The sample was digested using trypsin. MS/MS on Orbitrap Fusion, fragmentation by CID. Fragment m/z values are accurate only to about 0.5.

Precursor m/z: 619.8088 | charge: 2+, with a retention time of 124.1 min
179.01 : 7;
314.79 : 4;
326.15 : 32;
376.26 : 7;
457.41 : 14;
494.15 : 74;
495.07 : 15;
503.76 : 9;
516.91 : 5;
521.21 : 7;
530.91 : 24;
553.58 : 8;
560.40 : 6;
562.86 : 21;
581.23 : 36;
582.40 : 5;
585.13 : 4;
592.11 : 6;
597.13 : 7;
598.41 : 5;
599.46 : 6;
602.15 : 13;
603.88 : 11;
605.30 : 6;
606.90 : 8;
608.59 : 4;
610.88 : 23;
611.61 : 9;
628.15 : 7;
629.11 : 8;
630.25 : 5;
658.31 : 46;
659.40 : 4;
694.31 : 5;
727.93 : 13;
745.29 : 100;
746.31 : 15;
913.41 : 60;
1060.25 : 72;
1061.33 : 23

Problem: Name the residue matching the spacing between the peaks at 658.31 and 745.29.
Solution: Gap 86.98: serine (S), residue mass 87.03.

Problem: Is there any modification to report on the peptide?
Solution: Yes, as follows: a TMT 6/10/11-plex tag on the N-terminus and carbamidomethylation on C8.

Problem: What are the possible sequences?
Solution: [TMT6plex]-EWISPAFC[Carbamidomethyl]
ID confidence: 99%

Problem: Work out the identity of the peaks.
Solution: 179.01 [y1+], 326.15 [y2+], 494.15 [y4+], 495.07 [y4+ isotope], 581.23 [y5+], 582.40 [y5+ isotope], 610.88 [p-H2O++], 611.61 [p-NH3++], 658.31 [b3+], 659.40 [b3+ isotope], 694.31 [y6+], 745.29 [b4+], 746.31 [b4+ isotope], 913.41 [b6+]

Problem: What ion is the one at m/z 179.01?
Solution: The peak at m/z 179.01 is the ion y1+, which here means the last residue (C), charge 1+.